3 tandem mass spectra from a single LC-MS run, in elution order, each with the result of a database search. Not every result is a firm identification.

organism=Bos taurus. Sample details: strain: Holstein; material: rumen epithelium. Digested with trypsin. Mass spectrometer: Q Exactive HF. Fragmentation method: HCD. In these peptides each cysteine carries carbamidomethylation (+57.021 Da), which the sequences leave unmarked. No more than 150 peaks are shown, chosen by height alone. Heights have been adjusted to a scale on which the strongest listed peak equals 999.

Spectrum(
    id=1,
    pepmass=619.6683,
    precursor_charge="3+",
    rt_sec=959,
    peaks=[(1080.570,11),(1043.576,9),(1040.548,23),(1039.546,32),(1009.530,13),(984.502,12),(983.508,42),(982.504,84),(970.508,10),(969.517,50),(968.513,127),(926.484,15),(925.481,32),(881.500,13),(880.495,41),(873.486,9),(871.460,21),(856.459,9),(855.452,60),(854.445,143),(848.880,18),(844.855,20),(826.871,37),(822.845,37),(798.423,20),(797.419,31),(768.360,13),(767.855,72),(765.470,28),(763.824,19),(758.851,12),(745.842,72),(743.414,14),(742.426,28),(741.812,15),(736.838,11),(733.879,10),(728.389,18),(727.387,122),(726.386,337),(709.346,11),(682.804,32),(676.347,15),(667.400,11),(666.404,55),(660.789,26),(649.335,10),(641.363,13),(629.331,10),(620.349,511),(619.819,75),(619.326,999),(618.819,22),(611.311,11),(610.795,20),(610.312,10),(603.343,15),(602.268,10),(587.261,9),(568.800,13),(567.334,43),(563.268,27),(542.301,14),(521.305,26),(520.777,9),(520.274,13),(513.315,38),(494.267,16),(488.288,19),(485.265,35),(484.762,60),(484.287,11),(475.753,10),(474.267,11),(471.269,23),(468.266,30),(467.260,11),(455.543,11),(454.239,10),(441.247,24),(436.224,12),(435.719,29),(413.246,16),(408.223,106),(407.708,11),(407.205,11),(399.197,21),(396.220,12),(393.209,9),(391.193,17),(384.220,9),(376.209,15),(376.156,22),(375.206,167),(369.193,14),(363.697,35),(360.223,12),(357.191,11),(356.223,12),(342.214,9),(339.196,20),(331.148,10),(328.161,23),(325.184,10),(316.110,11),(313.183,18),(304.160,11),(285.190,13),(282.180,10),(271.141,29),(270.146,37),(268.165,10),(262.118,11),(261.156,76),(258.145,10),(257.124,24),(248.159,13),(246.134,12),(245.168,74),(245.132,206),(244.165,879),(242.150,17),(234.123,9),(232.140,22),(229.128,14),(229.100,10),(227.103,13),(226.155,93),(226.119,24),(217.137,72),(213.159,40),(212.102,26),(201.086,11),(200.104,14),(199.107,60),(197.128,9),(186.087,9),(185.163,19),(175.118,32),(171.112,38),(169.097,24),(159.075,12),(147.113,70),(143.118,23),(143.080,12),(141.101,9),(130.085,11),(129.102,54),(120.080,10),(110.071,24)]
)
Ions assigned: no ion series assigned
Peptide: no peptide assigned

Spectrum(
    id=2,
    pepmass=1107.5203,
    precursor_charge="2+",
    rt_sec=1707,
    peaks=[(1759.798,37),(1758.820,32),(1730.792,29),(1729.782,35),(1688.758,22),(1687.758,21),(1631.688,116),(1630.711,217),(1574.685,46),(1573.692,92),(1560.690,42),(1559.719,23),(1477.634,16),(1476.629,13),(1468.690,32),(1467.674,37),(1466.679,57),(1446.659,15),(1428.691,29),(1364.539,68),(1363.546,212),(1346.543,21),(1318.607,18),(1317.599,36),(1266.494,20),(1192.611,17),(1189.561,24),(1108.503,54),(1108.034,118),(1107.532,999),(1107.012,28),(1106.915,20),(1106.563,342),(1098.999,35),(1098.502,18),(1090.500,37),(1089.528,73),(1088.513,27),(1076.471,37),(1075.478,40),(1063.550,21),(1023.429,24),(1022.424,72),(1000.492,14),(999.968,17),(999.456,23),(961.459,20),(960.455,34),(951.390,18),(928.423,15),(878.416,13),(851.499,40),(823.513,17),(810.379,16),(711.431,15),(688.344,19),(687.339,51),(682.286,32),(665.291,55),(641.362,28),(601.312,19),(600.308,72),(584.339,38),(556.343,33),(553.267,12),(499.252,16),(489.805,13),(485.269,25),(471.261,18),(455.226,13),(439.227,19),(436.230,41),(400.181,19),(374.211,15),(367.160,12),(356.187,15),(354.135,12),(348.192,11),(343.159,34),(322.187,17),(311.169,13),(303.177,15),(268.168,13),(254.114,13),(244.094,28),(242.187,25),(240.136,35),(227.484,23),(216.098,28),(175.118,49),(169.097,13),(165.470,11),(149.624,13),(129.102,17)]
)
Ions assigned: y1 (175.118), b2 (216.098), y2 (303.177), b4-NH3 (367.160), y3 (374.211), b5 (455.226), y5 (600.308), y5+i (601.312), y6 (687.339), y6+i (688.344), b9-H2O (878.416), y8 (960.455), y8+i (961.459), y18(2+) (999.456), y9 (1075.478), prec-NH3(2+) (1098.502), prec-NH3(2+)+i (1098.999), prec(2+) (1107.012), y11 (1317.599), y11+i (1318.607), y13 (1559.719), y14 (1687.758), y14+i (1688.758), y15 (1758.820)
Peptide: TNPAAAQNQEIDCLSPEAQR isolated at M+1 (prob. 0.98)
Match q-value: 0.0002

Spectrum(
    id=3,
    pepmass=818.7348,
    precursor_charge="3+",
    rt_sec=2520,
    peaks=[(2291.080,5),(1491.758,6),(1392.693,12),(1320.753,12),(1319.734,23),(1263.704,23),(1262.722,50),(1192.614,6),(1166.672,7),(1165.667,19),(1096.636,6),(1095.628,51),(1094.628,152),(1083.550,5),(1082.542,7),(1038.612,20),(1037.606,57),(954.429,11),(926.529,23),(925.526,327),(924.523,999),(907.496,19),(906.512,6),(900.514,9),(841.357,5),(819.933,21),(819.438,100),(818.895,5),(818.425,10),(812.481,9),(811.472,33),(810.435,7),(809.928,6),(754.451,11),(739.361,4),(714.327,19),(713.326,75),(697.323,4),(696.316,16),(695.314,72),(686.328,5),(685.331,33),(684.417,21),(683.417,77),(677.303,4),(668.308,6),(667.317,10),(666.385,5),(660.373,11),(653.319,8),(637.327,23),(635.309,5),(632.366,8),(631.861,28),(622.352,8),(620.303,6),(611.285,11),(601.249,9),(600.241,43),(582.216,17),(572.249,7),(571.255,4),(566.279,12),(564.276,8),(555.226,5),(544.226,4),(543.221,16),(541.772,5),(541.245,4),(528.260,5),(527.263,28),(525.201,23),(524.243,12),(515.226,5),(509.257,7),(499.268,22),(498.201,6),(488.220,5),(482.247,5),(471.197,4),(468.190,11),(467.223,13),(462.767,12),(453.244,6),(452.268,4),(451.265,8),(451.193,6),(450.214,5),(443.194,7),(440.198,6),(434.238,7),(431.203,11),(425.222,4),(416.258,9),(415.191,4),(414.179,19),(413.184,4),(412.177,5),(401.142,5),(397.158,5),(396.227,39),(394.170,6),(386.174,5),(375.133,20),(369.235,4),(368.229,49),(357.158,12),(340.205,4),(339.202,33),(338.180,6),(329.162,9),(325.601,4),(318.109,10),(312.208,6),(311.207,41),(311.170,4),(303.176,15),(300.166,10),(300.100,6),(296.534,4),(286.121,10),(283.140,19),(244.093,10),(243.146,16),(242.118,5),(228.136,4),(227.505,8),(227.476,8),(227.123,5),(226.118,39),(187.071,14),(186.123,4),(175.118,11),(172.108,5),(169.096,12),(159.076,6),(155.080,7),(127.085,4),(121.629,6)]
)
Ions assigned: a2 (127.085), b2 (155.080), y1 (175.118), y5(2+) (300.166), b5 (515.226), b6 (572.249), b12-NH3(2+) (600.241)
Peptide: GPLSCGRN(deam)GGVCIPIRCPVPMR (prob. 0.50)